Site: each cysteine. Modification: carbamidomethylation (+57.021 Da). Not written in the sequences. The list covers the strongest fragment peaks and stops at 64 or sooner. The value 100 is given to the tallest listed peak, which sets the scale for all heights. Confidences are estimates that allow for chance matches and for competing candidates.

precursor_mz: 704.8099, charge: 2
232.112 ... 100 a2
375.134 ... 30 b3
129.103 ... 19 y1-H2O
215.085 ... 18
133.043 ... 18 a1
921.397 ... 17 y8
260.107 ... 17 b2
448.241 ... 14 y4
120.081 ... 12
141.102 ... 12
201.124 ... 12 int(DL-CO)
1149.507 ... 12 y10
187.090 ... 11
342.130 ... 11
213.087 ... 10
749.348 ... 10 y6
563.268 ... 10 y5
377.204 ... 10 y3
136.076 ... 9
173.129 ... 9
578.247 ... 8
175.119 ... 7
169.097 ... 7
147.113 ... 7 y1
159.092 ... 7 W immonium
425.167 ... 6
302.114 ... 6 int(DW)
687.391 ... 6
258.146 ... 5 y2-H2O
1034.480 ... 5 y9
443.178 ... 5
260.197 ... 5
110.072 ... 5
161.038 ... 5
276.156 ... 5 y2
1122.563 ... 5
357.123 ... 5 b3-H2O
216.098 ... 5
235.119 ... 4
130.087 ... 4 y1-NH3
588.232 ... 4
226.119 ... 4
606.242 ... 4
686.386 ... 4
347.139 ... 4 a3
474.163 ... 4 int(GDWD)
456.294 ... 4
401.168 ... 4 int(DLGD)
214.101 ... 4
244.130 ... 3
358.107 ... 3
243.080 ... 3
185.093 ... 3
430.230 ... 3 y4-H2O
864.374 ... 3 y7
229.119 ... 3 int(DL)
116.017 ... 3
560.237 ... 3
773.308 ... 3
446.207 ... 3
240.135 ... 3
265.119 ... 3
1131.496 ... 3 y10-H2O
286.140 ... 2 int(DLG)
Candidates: {"CVDLGDWDATEK": "very high, 99%"}
Modified residues: only the fixed ones
Matched intensity: 61%
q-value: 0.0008
From protein: Carbonyl reductase [NADPH] 2 (Cbr2, P08074)
Organism: Mus musculus
Specificity: one end was not made by the enzyme
Residues whose order the peaks leave open: C1-V2

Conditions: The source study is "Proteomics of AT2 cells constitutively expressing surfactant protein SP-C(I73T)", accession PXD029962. Sampled organism(s): Mus musculus. AT2 cells isolated, proteins extracted by MPLEx, reduced, alkylated, trypsin digested, C18 desalted; nanoLC (70 cm C18) on Q Exactive HF-X, data-dependent HCD, label-free. Recorded for this sample: strain: C57BL/6J; material: isolated lung alveolar type 2 cells; genotype: Sftpc I73T knock-in (I73T/CreERT). The digest was prepared with trypsin. These are HCD spectra.